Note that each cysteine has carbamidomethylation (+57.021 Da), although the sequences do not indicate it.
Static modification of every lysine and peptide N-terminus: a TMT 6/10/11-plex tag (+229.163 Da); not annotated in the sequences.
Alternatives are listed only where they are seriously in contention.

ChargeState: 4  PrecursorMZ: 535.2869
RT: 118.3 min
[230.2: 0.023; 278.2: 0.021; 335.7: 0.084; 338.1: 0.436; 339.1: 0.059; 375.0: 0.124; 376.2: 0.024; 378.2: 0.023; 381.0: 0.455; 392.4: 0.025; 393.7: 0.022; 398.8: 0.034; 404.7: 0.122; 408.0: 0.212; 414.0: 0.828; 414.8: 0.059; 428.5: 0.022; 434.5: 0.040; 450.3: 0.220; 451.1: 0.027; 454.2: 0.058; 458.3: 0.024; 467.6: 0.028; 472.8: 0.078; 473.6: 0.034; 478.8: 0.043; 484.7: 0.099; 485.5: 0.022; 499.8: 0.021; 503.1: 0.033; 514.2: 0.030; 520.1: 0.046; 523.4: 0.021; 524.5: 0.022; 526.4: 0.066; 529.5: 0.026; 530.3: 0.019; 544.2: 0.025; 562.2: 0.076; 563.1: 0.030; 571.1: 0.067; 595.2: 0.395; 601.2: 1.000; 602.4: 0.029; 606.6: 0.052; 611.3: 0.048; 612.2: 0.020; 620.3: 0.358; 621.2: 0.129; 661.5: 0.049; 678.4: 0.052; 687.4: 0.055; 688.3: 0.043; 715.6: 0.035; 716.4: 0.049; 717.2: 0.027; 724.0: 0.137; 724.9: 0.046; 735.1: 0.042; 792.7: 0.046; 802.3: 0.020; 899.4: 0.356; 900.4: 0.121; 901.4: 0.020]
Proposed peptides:
1. SHTDIKVPDFSDYR (99%)
Molecular formula: C90[13C]8H150N22[15N]2O29
Calculated mass: 2137.1210 Da
Share of listed intensity explained: 53%
Cleavages seen: 8 of 13
Protein's organism: Rattus norvegicus
Neutral mass: 2137.118 Da
Fragment annotation: 601.2 b12³⁺, 414.0 b7³⁺, 338.1 y2, 620.3 b7²⁺, 899.4 y7, 450.3 y7²⁺, 900.4 y7 M+1, 335.7 b4²⁺, 454.2 b2, 687.4 y5, 678.4 y9²⁺, 735.1 y10²⁺, 499.8 y8²⁺, 802.3 y6

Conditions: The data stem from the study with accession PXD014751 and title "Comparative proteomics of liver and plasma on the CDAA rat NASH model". The biological material was derived from Rattus norvegicus. Proteins were digested with trypsin. Measured on Orbitrap Fusion Lumos (CID). MS2 resolution: low (0.5 m/z tolerance).